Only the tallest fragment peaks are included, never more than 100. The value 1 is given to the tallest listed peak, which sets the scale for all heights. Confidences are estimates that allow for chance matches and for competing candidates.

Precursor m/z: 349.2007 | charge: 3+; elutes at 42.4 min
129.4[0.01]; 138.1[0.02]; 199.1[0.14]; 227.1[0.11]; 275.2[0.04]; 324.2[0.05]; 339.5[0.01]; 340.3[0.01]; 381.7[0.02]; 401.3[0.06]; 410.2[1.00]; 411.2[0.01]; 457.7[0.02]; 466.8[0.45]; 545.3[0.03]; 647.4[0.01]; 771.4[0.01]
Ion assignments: 199.1 a2; 227.1 b2; 275.2 y2; 324.2 y6²⁺; 381.7 y7²⁺; 401.3 y8-H2O²⁺; 410.2 y8²⁺; 466.8 y9²⁺; 647.4 y6; 771.4 b8
Rank 1: ILGN[+0.9840]GSLDKK (98%)
Modifications: deamidation on N4 | Cleavages seen: 5 of 9 | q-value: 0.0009 | Source protein: Large ribosomal subunit protein uL15 (rplO, A6QJ73) | Position in protein: 111-120 | Protein's organism: Staphylococcus aureus

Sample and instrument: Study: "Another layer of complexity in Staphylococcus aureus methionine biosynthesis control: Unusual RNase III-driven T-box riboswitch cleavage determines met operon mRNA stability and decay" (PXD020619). Species of origin: Staphylococcus aureus subsp. aureus str. Newman. Proteins were digested with trypsin. Ions fragmented via CID. Fragment tolerance: 0.5 m/z.